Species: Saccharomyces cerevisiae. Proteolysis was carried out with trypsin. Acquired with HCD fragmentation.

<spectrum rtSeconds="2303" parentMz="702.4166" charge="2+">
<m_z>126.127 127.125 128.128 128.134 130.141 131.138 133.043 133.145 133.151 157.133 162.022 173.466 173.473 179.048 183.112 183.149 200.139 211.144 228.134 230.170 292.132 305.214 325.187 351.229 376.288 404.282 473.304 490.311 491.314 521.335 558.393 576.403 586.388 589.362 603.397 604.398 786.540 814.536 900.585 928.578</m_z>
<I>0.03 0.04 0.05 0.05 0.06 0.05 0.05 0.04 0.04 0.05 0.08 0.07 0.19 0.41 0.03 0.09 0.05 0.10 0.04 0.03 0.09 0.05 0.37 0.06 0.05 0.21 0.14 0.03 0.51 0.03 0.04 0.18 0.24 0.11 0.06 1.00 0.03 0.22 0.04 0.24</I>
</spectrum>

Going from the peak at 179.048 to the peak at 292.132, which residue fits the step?
The distance between the peaks is 113.084, which fits the residue mass of leucine or isoleucine (L/I), 113.084.

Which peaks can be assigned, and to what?
604.398 [b3]; 491.314 [b2]; 179.048 [y1]; 325.187 [int PLN]; 586.388 [b3-H2O]; 928.578 [b6]; 814.536 [b5]; 404.282 [b1]; 576.403 [a3]; 473.304 [b2-H2O]; 211.144 [int IP]; 183.149 [int IP-CO]; 292.132 [y2]; 305.214 [cleaved tag]; 200.139 [int LN-CO]; 376.288 [a1]; 133.043 [imm(C(cam))]; 228.134 [int LN]; 900.585 [a6]; 786.540 [a5]

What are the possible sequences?
(+304.21)-VSIPLNIAIC(+57.02)
Est. probability: 99%

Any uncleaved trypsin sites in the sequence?
No missed sites.

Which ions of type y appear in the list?
y1 and y2.